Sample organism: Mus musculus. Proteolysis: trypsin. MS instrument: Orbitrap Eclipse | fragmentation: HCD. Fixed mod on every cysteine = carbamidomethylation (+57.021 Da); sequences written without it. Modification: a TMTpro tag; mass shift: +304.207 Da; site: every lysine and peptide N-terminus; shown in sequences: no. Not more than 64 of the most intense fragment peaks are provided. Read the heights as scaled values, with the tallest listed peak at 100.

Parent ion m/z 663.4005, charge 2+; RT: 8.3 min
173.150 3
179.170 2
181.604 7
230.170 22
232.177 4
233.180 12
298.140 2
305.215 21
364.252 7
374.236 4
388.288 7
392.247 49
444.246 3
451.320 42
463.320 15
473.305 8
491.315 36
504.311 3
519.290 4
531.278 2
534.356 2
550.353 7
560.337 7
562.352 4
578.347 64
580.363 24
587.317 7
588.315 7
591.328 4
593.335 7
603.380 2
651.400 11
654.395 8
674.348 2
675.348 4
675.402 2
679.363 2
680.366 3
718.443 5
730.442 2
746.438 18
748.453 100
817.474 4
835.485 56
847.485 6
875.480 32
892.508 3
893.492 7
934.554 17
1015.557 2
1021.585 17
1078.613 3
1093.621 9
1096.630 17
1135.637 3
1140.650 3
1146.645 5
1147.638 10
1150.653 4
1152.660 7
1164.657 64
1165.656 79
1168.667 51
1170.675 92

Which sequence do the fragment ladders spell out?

Precursor m/z 663.4005 at 2+ works out to 1324.786 Da neutral mass.

Series: y; read from: C-terminus; start: water plus a proton (19.018):
y1 451.320: +432.302 = K(+304.21)
y2 580.363: +129.043 = E
y3 651.400: +71.037 = A
y4 748.453: +97.053 = P
y5 835.485: +87.032 = S
y6 934.554: +99.069 = V
Delta mass, final y ion to intact peptide (MH+): 391.24 = S with the terminal +304.21

b series, read from the N-terminus, starting from a proton (1.007):
b1 392.247: +391.240 = S with the terminal +304.21
b2 491.315: +99.068 = V
b3 578.347: +87.032 = S
b4 675.402: +97.055 = P
b5 746.438: +71.036 = A
b6 875.480: +129.042 = E
From the end of the b ladder to the whole peptide (MH+, less water): 432.30 = K(+304.21)

SVSPAEK is the matched peptide, and its calculated mass is 1324.785 Da.

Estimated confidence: 0.99
Assignments:
mz,ion
298.140,PAE internal
305.215,whole tag
364.252,a1
392.247,b1
451.320,y1
463.320,a2
473.305,b2-H2O
491.315,b2
550.353,a3
560.337,b3-H2O
562.352,y2-H2O
578.347,b3
580.363,y2
651.400,y3
654.395,parent-H2O++
675.402,b4
718.443,a5
730.442,y4-H2O
746.438,b5
748.453,y4
817.474,y5-H2O
835.485,y5
847.485,a6
875.480,b6
934.554,y6